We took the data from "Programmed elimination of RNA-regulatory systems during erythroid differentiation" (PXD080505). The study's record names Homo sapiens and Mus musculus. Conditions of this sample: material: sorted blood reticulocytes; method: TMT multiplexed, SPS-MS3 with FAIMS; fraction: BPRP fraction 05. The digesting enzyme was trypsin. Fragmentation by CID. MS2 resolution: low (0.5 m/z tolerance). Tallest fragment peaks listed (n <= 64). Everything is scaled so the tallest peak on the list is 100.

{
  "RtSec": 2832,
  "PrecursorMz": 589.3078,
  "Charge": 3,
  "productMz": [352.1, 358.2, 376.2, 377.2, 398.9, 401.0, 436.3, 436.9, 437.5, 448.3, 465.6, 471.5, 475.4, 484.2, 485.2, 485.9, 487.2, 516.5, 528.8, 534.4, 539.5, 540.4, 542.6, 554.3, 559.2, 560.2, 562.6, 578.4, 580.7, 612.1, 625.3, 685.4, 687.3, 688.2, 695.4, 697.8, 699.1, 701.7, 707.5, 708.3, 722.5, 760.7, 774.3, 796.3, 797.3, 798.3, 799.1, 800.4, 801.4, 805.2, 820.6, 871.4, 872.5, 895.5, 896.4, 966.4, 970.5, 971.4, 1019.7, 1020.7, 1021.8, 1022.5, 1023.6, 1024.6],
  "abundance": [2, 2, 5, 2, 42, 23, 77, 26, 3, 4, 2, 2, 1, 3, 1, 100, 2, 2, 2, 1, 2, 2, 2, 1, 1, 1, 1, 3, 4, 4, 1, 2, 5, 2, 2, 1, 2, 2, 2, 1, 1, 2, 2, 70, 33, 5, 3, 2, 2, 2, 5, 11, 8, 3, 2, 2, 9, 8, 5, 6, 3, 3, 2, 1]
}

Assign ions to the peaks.
y(5) 612.1, y(7)^2 398.9, y(8) 895.5, y(8)^2 448.3, y(10)^2 540.4, b(4) 687.3, b(5)^2 401.0, b(6) 871.4, b(6)^2 436.3, b(7) 970.5, b(7)^2 485.9, b(13)^2 or y(7) 796.3, b(4) iso1 688.2, y(8) iso1 896.4

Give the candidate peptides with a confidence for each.
[TMT6plex]-TDIQIAVPSGC[Carbamidomethyl]YGR
Match confidence: 99%